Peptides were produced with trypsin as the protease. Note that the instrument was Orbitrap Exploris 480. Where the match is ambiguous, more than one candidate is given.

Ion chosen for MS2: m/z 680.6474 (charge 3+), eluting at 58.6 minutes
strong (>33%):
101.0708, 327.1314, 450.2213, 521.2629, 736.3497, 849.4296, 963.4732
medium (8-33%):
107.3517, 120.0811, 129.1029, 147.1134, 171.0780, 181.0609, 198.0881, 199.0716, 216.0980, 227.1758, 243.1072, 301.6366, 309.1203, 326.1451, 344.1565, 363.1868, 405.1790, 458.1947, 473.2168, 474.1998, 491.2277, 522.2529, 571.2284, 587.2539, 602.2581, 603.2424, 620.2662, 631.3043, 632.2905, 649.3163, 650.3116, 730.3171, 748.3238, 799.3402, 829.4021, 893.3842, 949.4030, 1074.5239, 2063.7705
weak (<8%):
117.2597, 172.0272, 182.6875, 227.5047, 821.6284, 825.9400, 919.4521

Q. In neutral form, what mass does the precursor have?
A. 2038.920 Da; that is (m/z − 1.00728) times 3.

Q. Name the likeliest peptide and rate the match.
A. QSQFEQSNQNLSQASSEK
ID confidence: 0.99
Could also be: nothing close

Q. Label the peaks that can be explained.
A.
mz,ion
101.0708,a1
120.0811,Imm-F
129.1029,y1-H2O
147.1134,y1
198.0881,b2-H2O
199.0716,b2-NH3
216.0980,b2
243.1072,internal NQ
326.1451,b3-H2O
327.1314,b3-NH3
344.1565,b3
363.1868,y3
405.1790,internal QFE
450.2213,y4
473.2168,b4-H2O
474.1998,b4-NH3
491.2277,b4
521.2629,y5
602.2581,b5-H2O
603.2424,b5-NH3
620.2662,b5
631.3043,y6-H2O
632.2905,y6-NH3
649.3163,y6
730.3171,b6-H2O
736.3497,y7
748.3238,b6
849.4296,y8
949.4030,b8
963.4732,y9
1074.5239,y10-NH3

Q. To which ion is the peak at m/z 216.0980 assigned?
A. The annotation at m/z 216.0980 is b2, which stands for the first 2 residues (QS), charge 1+.

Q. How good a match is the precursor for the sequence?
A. +0.6 ppm, based on a calculated m/z of 680.6470.

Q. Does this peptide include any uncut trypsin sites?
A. No missed sites.